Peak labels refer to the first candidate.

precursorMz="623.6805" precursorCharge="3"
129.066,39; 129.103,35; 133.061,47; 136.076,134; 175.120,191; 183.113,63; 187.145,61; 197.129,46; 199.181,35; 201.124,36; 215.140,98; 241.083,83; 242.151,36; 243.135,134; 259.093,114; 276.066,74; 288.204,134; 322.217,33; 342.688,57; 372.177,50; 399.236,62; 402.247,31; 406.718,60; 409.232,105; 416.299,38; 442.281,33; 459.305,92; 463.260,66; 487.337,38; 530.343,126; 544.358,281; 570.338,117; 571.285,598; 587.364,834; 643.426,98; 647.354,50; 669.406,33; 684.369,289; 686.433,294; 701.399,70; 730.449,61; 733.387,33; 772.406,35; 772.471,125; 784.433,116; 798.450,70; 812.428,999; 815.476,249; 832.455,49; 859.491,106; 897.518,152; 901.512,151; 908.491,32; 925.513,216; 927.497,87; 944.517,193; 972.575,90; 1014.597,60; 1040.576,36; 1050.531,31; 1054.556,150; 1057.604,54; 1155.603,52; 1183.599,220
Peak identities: y(1) (175.120) | y(2) (288.204) | y(3) (459.305) | y(4) (530.343) | y(5) (587.364) | y(6) (686.433) | y(7) (815.476) | y(8) (944.517) | y(9) (1057.604) | b(3) (399.236) | b(5) (571.285) | b(6) (684.369) | b(6)^2 (342.688) | b(7) (812.428) | b(7)^2 (406.718) | b(8) (925.513) | b(8)^2 (463.260) | b(9) (1054.556) | b(10) (1183.599) | y(3)-NH3 (442.281) | y(5)-NH3 (570.338) | y(6)-NH3 (669.406) | y(7)-NH3 (798.450) | y(8)-NH3 (927.497) | y(9)-NH3 (1040.576) | b(8)-NH3 (908.491) | a(7) (784.433) | a(8) (897.518) | a(10) (1155.603) | internal GA (129.066) | internal LE-CO (215.140) | internal EE-H2O (241.083) | internal LQ (242.151) | internal LE (243.135) | internal EE (259.093) | internal IEE (372.177)
Peptide call: RLEGDLQIEEVGAK[Carbamyl]LR 90%
Molecular formula: C79H137N25O27; Cleavages seen: 12 of 15; Protein: Ketol-acid reductoisomerase (NADP(+)) (ilvC, Q6LZH4); Taxon: Methanococcus maripaludis; Observed mass: 1868.020 Da; Stretches of unproven order: R1-E3, G4-D5

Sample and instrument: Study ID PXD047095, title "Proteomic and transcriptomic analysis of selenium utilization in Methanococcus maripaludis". Origin (species): Methanococcus maripaludis. Experimental condition: strain: JJ (DSM 2067); genome: CP026606; material: cells; medium: McSe medium. Proteins were digested with trypsin. Run on Q Exactive, fragmented with HCD.